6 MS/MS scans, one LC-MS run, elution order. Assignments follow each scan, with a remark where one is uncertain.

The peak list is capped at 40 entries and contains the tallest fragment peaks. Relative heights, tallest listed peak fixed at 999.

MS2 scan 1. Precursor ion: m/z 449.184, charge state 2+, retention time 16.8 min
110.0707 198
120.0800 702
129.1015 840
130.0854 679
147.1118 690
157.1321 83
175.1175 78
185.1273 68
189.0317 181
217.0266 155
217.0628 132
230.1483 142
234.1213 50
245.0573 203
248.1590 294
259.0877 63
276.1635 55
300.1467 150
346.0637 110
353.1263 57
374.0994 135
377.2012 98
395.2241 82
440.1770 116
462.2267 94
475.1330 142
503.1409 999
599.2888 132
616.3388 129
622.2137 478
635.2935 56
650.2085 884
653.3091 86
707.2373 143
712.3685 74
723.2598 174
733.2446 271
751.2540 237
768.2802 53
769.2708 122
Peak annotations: 147.1118 [y(1)+] | 248.1590 [y(2)+] | 395.2241 [y(3)+] | 653.3091 [y(5)+] | 245.0573 [b(2)+] | 374.0994 [b(3)+] | 503.1409 [b(4)+] | 650.2085 [b(5)+] | 751.2540 [b(6)+] | 129.1015 [y(1)-H2O+] | 130.0854 [y(1)-NH3+] | 230.1483 [y(2)-H2O+] | 635.2935 [y(5)-H2O+] | 733.2446 [b(6)-H2O+] | 217.0628 [a(2)+] | 622.2137 [a(5)+] | 723.2598 [a(6)+] | 440.1770 [precursor-H2O++] | 120.0800 [imm(F)]
First choice: M[+15.9949]D[-18.0106]EEFTK (0.90)
Chemical formula: C38H56N8O15S | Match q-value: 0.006

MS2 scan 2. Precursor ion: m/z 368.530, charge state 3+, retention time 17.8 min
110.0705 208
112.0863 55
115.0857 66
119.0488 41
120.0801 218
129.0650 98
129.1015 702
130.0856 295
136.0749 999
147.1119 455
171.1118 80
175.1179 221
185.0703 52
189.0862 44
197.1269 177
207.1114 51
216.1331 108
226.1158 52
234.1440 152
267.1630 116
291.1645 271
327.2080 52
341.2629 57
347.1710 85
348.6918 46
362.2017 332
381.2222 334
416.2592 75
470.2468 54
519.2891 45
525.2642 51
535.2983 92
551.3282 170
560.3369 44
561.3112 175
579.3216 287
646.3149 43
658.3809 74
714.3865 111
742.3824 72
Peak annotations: 147.1119 [y(1)+] | 234.1440 [y(2)+] | 291.1645 [y(3)+] | 362.2017 [y(4)+] | 525.2642 [y(5)+] | 381.2222 [b(3)+] | 579.3216 [b(5)+] | 742.3824 [b(6)+] | 129.1015 [y(1)-H2O+] | 130.0856 [y(1)-NH3+] | 216.1331 [y(2)-H2O+] | 207.1114 [b(2)-H2O+] | 561.3112 [b(5)-H2O+] | 197.1269 [a(2)+] | 551.3282 [a(5)+] | 714.3865 [a(6)+] | 129.0650 [AG internal] | 112.0863 [imm(R-NH3)] | 136.0749 [imm(Y)]
First choice: [-18.0106]-EIRPTYAGSK (0.70)

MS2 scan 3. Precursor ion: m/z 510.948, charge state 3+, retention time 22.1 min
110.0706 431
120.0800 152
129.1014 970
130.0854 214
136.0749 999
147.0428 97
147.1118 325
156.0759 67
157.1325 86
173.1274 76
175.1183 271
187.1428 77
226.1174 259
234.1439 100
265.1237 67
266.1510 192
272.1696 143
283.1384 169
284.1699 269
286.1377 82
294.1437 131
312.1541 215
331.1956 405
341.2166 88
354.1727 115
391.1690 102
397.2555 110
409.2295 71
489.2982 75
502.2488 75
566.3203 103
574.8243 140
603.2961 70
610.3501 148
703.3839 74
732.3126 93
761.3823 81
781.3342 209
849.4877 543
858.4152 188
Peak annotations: 147.1118 [y(1)+] | 284.1699 [y(2)+] | 397.2555 [y(3)+] | 849.4877 [y(8)+] | 489.2982 [y(9)++] | 574.8243 [y(11)++] | 610.3501 [y(12)++] | 312.1541 [b(3)+] | 129.1014 [y(1)-H2O+] | 130.0854 [y(1)-NH3+] | 566.3203 [y(11)-NH3++] | 294.1437 [b(3)-H2O+] | 761.3823 [b(8)-H2O+] | 283.1384 [PAN internal] | 354.1727 [PANA internal] | 110.0706 [imm(H)]
First choice: [-18.0106]-ESLAGNKPANAVLHK (0.55)

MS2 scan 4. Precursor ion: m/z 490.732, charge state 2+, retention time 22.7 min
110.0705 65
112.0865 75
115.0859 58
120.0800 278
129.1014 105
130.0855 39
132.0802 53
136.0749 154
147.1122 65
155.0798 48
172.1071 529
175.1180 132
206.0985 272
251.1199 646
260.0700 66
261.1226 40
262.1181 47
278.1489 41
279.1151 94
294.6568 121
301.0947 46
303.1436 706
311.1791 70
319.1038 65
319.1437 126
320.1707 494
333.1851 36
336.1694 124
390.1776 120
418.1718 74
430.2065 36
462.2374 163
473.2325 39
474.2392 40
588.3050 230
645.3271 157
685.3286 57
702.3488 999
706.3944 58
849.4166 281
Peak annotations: 175.1180 [y(1)+] | 333.1851 [y(3)+] | 588.3050 [y(6)+] | 294.6568 [y(6)++] | 645.3271 [y(7)+] | 702.3488 [y(8)+] | 849.4166 [y(9)+] | 279.1151 [b(2)+] | 685.3286 [y(8)-NH3+] | 251.1199 [a(2)+] | 155.0798 [GP internal] | 262.1181 [FGG internal] | 112.0865 [imm(R-NH3)] | 120.0800 [imm(F)]
First choice: MFGGPGTASR (0.99)
Chemical formula: C41H65N13O13S | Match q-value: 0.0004 | Protein match: Vimentin (VIM, P08670) | Location: 14-23

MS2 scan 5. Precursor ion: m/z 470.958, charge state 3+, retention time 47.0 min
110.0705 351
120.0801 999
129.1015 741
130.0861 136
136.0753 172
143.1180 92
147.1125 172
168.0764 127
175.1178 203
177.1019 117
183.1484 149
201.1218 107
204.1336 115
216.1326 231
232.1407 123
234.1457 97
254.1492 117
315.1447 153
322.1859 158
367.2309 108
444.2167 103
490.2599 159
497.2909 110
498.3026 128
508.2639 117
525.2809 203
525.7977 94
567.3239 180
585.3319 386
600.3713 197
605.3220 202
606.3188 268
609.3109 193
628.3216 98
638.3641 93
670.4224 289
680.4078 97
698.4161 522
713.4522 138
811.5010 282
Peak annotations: 147.1125 [y(1)+] | 234.1457 [y(2)+] | 600.3713 [y(6)+] | 713.4522 [y(7)+] | 498.3026 [b(4)+] | 585.3319 [b(5)+] | 698.4161 [b(6)+] | 811.5010 [b(7)+] | 129.1015 [y(1)-H2O+] | 130.0861 [y(1)-NH3+] | 216.1326 [y(2)-H2O+] | 201.1218 [y(4)-NH3++] | 567.3239 [b(5)-H2O+] | 680.4078 [b(6)-H2O+] | 670.4224 [a(6)+] | 254.1492 [VT[-18.0106]A internal] | 367.2309 [LVT[-18.0106]A internal]
First choice: IRVESLLVT[-18.0106]AISK (0.65) / IRVESLLVTAIS[-18.0106]K (0.20)
These differ only in where the modification sits.
Protein match: ATP-dependent RNA helicase DHX15 (DHX15, O43143) | Location: 451-463

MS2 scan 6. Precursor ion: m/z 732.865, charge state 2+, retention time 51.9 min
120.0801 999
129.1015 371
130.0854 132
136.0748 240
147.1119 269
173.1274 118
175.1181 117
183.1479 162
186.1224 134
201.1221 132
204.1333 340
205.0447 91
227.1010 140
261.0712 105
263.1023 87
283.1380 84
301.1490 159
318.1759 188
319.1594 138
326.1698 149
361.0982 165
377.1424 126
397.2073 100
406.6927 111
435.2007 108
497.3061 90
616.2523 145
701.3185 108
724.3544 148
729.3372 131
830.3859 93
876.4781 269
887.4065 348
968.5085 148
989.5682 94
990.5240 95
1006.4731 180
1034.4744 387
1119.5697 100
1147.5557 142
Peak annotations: 147.1119 [y(1)+] | 204.1333 [y(2)+] | 318.1759 [y(3)+] | 830.3859 [b(7)+] | 887.4065 [b(8)+] | 1034.4744 [b(9)+] | 1147.5557 [b(10)+] | 129.1015 [y(1)-H2O+] | 130.0854 [y(1)-NH3+] | 186.1224 [y(2)-H2O+] | 301.1490 [y(3)-NH3+] | 261.0712 [b(2)-H2O+] | 616.2523 [b(5)-H2O+] | 729.3372 [b(6)-H2O+] | 1006.4731 [a(9)+] | 1119.5697 [a(10)+] | 724.3544 [precursor-NH3++] | 120.0801 [imm(F)]
First choice: M[+15.9949]MQINLT[-18.0106]GFLNGK (0.20) / MM[+15.9949]QINLT[-18.0106]GFLNGK (0.05)
These differ only in where the modification sits.

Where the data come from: Source species: Homo sapiens. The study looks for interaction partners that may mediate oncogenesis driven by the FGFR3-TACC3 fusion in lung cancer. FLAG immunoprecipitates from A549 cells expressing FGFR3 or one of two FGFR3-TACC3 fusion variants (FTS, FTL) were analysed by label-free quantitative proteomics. RIPA lysis, anti-FLAG M2 bead immunoprecipitation, FASP trypsin digestion; nanoLC (C18, 60 min gradient) on Orbitrap Exploris 480 with FAIMS (-40/-60 V), DDA HCD, label-free. Experimental condition: strain: A549; material: cell lysate immunoprecipitate; extract: anti-FLAG immunoprecipitation. Digestion was done with trypsin. Instrument used: Orbitrap Exploris 480. Fragmentation used: HCD.